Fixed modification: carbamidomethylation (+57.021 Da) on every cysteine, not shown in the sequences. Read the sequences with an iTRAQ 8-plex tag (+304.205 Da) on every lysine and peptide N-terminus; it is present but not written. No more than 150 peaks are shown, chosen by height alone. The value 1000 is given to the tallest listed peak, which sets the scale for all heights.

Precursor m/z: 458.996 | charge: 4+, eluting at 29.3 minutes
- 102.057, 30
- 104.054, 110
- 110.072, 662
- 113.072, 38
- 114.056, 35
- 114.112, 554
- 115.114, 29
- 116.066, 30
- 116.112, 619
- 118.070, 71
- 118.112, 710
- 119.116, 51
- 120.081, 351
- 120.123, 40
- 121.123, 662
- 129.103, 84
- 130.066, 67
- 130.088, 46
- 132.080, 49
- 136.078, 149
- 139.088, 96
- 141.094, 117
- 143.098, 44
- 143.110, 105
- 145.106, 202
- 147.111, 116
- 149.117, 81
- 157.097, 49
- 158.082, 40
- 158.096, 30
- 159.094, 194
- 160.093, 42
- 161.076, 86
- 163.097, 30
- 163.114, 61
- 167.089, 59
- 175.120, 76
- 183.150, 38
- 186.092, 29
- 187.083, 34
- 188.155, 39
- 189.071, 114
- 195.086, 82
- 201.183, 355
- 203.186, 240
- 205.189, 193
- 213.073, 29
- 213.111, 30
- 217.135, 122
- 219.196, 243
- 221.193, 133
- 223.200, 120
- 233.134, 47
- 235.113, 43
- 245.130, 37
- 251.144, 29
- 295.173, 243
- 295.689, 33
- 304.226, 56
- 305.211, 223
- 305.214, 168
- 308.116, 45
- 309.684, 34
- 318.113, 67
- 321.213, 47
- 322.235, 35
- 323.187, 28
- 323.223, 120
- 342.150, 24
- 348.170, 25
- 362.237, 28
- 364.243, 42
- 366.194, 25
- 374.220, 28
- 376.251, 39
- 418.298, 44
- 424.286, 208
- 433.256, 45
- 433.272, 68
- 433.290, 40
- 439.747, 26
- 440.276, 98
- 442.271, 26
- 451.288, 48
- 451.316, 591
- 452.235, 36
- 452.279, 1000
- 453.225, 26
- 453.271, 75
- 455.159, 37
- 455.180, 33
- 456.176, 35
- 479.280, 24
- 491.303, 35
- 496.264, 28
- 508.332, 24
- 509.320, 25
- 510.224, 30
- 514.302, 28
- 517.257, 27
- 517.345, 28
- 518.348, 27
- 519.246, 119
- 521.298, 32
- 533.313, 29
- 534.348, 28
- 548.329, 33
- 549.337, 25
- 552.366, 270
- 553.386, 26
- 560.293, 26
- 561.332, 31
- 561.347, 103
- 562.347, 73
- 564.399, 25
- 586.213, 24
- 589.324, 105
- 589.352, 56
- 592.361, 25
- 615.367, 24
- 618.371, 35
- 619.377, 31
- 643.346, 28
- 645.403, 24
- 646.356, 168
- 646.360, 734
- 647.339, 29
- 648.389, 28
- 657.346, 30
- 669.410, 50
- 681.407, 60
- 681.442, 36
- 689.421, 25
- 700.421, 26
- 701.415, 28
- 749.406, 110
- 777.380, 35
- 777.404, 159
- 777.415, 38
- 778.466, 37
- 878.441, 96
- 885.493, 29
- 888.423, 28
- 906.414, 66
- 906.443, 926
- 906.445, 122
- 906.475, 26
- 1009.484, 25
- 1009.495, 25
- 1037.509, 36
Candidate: FHGMEMPFTK (confidence 0.99)
Molecular formula: C70[13C]14H129N19[15N]2O20S2 | Theoretical neutral mass: 1831.9575 Da | Matched intensity: 47% | Bond coverage: 8 of 9 | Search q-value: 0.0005 | Species: Felis catus | Stretches of unproven order: P7-F8
What each peak is: 104.054: immonium M, 110.072: immonium H, 114.112: reporter ion, 115.114: reporter ion, 116.112: reporter ion, 118.112: reporter ion, 119.116: reporter ion, 120.123: reporter ion, 121.123: reporter ion, 295.173: b2++, 305.214: whole tag, 318.113: internal GME, 424.286: a1, 451.316: y1, 452.279: b1, 519.246: b6++, 552.366: y2, 561.347: a2, 562.347: a2 M+1, 618.371: a3, 646.360: b3, 749.406: a4, 777.404: b4, 906.445: b5

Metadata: The sample derives from Felis catus. Experimental condition: time: 7 days post-infection. Digestion of the proteins employed trypsin. What were the spectra measured on? TripleTOF 5600.